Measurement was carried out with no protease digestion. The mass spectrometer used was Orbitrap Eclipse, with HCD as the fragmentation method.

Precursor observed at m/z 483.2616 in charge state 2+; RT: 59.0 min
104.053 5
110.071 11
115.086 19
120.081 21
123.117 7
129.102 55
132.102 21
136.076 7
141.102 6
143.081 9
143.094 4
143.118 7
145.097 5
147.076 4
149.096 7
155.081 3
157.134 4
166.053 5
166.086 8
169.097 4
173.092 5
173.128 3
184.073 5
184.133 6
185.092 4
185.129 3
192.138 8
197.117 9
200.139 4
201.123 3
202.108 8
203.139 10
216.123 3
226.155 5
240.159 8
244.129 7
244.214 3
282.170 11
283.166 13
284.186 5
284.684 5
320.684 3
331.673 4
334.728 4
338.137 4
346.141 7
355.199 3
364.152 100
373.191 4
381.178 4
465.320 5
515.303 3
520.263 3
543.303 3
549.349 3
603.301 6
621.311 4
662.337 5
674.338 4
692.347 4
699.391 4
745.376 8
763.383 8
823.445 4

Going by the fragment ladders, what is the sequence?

The precursor, m/z 483.2616 with charge state 2+, has neutral mass 964.509 Da.

y series, C-terminal residue first, counted from water plus a proton (19.018):
y1 132.102: +113.084 = L/I
y2 203.139: +71.037 = A
y? 823.445: +620.306 = an unresolved gap
Whole peptide (MH+) minus the last y ion: 142.07 = a mass that would fit A + A

b series, read from the N-terminus, beginning at a proton (1.007):
b2 143.081: +142.074 = a mass that would fit A + A
b? 515.303: +372.222 = an unresolved gap
b? 662.337: +147.034 = M(+15.99)
b? 763.383: +101.046 = T
The whole peptide (MH+ - H2O) lies 184.12 above the last b ion, matching possibly A + L/I (order not shown)

These steps get as far as {142.074}{372.222}M[Oxidation]TAL, leaving the gaps open. Any L could be I.

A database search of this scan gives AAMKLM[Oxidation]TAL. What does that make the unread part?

142.074 = AA (calculated 142.074)
372.222 = MKL (calculated 372.220)
Total: 964.509 Da calculated, 964.509 Da from the precursor.

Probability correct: 95%
Marked peaks: 132.10 is y1; 203.14 is y2; 823.45 is y7; 143.08 is b2; 515.30 is b5; 662.34 is b6; 331.67 is b6++; 763.38 is b7; 185.13 is y2-H2O; 699.39 is b7-CH4SO; 745.38 is b7-H2O; 373.19 is b7-H2O++; 115.09 is a2; 104.05 is Imm-M